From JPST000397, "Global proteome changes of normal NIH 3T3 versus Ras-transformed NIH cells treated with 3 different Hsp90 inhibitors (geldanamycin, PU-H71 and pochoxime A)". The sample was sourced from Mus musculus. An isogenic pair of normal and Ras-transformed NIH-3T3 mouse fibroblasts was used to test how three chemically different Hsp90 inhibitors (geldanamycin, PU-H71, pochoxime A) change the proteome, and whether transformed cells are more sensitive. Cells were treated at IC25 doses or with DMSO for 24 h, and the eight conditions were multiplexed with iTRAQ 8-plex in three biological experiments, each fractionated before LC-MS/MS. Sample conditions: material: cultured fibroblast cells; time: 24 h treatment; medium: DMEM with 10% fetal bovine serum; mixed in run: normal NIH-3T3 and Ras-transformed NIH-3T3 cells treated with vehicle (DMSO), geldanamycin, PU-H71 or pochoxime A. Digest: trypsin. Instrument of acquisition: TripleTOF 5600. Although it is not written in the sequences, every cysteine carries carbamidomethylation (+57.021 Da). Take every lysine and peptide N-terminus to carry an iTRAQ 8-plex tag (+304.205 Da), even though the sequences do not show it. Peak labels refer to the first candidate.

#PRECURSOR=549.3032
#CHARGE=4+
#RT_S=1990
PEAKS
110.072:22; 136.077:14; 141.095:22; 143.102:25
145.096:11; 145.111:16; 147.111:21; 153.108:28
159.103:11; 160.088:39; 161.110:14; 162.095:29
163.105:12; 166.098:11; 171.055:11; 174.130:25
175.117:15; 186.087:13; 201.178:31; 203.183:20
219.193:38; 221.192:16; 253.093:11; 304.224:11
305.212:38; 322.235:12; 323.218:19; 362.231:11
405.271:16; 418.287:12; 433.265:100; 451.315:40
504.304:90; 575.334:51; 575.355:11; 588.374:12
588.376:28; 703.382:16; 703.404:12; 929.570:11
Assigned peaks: b(1) at 433.265 | b(2) at 504.304 | y(1) at 451.315 | tag ion at 305.212 | y(2) at 588.376 | imm. H at 110.072 | a(1) at 405.271 | y(3) at 703.404 | b(3) at 575.355 | y(5) at 929.570
Interpretation: QAAVGQGDFSLLDHK [0.99]
Modified residues: only the fixed ones
Elemental formula: C83[13C]14H156N26[15N]2O29
Calculated monoisotopic mass: 2193.2003 Da
Precursor error: -7.6 ppm
Intensity explained: 39%
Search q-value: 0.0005
From protein: Protein SCO2 homolog, mitochondrial (Sco2, Q8VCL2)
Measured neutral mass: 2193.184 Da
Residues whose order the peaks leave open: V4-S10